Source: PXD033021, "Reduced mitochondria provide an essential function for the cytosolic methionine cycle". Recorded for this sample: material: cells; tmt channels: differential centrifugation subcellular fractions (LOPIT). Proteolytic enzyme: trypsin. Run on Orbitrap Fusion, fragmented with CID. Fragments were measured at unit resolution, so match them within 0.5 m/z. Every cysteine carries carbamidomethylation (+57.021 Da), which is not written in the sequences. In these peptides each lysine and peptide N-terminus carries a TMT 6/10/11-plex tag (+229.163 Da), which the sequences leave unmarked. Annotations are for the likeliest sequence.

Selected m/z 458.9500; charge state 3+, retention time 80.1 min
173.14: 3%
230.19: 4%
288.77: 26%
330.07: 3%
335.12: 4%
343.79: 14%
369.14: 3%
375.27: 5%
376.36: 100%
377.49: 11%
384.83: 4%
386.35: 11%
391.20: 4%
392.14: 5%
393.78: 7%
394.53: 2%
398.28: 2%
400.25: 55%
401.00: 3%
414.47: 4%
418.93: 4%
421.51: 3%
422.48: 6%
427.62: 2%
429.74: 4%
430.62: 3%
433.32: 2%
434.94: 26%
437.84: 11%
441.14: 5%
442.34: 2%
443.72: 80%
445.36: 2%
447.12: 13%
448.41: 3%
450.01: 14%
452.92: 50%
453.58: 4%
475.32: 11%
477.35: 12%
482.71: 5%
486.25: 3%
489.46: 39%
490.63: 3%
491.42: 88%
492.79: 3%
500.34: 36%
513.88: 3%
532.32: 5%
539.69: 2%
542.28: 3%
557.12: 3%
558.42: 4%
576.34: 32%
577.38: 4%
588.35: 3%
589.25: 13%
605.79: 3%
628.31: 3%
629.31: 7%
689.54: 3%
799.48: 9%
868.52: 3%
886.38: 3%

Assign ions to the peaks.
y(1) +K	376.36
y(2) +L	489.46
y(3) +S	576.34
y(3)^2+	288.77
y(4) +L	689.54
y(5)^2+ +P	393.78
y(6)^2+ +G	422.48
b(3) +SSQ	532.32
b(4) +G	589.25
b(5)^2+ +P	343.79
b(6) +L	799.48
b(6)^2+	400.25
b(7) +S	886.38
b(7)^2+	443.72
b(8)^2+ +L	500.34
y(3)-H2O	558.42
y(7)-H2O^2+	477.35
b(2)-H2O	386.35
b(7)-H2O^2+	434.94
b(8)-H2O^2+	491.42
precursor-H2O^3+	452.92
y(1) M+1	377.49
y(2) M+1	490.63
y(3) M+1	577.38

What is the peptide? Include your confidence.
* SSQGPLSLK (0.99)

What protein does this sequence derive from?
Eukaryotic translation initiation factor 3 subunit H (PAPYR_3760, A0ABQ8ULH4), residues 145 to 153.

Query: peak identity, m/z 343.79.
Peak m/z 343.79 -> b(5)^2+: the first 5 residues (SSQGP), charge 2+.